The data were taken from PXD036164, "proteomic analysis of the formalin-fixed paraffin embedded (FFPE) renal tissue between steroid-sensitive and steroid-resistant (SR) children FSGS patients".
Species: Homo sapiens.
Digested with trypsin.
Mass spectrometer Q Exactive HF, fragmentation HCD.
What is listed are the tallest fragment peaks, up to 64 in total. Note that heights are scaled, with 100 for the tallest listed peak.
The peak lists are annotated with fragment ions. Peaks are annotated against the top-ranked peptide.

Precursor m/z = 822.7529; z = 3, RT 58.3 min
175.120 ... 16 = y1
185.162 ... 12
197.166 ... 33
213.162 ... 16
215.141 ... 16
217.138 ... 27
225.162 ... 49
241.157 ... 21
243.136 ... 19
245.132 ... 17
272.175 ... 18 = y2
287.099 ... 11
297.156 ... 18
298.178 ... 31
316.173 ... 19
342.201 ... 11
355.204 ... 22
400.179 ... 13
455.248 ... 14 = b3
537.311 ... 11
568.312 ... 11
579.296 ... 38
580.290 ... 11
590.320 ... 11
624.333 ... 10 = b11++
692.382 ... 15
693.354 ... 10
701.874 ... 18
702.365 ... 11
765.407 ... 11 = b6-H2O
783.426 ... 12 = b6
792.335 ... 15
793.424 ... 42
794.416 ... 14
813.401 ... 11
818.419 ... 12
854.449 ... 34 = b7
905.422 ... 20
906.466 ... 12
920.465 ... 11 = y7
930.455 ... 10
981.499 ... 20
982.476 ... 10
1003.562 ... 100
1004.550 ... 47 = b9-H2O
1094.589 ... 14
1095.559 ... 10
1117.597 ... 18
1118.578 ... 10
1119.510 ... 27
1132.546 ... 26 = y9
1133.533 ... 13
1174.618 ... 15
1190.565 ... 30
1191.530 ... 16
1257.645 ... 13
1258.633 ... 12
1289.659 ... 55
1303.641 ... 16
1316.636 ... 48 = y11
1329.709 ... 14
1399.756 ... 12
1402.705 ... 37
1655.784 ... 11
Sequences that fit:
  FH[Carbamidomethyl]ILSQAPAQPSPDMFQLEPR - unlikely
  [Carbamidomethyl]-FHILSQAPAQPSPDMFQLEPR - unlikely
The site of the modification is ambiguous.
Precursor neutral mass: 2465.237 Da